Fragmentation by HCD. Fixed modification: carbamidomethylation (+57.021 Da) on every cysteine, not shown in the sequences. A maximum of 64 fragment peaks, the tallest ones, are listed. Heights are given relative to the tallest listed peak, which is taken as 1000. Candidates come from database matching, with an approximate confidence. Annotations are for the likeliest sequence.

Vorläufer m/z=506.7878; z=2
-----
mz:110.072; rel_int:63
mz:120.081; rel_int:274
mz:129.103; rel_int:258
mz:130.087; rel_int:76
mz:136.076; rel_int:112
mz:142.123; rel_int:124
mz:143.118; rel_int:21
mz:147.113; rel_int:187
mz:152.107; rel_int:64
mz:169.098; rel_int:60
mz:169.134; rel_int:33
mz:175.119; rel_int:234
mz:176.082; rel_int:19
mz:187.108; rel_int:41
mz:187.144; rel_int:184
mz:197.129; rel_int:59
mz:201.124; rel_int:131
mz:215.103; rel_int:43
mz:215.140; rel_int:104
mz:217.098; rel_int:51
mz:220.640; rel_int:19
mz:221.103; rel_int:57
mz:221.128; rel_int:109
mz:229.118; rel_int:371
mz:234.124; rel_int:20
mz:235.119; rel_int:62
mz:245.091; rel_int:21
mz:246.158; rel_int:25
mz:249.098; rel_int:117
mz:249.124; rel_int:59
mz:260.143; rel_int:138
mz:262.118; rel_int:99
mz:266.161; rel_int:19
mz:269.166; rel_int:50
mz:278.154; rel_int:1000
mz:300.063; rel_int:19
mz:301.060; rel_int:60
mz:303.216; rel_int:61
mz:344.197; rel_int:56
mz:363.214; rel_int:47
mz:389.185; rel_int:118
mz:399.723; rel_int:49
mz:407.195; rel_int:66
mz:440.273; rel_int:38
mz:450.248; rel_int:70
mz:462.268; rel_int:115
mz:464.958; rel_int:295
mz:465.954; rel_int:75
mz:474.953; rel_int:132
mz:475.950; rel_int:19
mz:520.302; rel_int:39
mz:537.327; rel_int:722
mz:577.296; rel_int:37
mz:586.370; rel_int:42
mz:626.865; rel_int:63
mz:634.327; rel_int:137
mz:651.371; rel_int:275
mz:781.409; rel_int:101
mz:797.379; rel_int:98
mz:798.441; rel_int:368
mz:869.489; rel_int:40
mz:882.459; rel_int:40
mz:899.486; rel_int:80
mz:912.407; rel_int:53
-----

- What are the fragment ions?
  * 175.119 = y1+ +R
* 303.216 = y2+ +K
* 440.273 = y3+ +H
* 537.327 = y4+ +P
* 269.166 = y4++
* 651.371 = y5+ +N
* 798.441 = y6+ +F
* 399.723 = y6++
* 899.486 = y7+ +T
* 450.248 = y7++
* 215.140 = b2+ +LT
* 520.302 = y4-NH3+
* 781.409 = y6-NH3+
* 882.459 = y7-NH3+
* 197.129 = b2-H2O+
* 344.197 = b3-H2O+
* 187.144 = a2+
* 363.214 = int PHK
* 110.072 = imm. H
* 120.081 = imm. F

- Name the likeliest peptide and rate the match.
  * LTFNPHKR: 99%

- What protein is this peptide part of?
  Cyclin-dependent kinase 4 (CDK4, P11802), residues 276 to 283 (shared; other genes: 1).